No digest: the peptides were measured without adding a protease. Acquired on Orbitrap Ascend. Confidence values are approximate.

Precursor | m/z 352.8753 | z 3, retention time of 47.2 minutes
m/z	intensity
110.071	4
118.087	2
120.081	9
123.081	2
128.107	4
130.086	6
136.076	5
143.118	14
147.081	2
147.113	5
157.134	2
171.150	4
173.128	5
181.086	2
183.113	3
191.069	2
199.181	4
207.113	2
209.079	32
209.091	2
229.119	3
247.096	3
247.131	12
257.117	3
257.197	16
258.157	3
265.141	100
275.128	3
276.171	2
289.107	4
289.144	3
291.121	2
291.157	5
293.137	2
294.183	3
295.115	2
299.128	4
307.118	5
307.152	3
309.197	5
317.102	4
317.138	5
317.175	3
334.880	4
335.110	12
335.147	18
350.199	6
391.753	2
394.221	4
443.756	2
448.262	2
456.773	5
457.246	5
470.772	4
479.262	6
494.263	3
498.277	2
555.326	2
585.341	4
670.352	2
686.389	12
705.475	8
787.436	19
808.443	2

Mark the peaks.
147.11,y1
294.18,y2
457.25,y3
585.34,y4
686.39,y5
787.44,y6
394.22,y6++
443.76,y7++
130.09,y1-NH3
276.17,y2-H2O
143.12,a2
494.26,internal TTKY
120.08,imm(F)
136.08,imm(Y)

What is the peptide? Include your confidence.
AVVTTKYFK
Chance of being right: 99%

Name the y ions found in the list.
y1, y2, y3, y4, y5, y6 and y7.

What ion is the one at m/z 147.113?
The peak at m/z 147.113 is assigned to y1, which represents the last residue (K), charge 1+.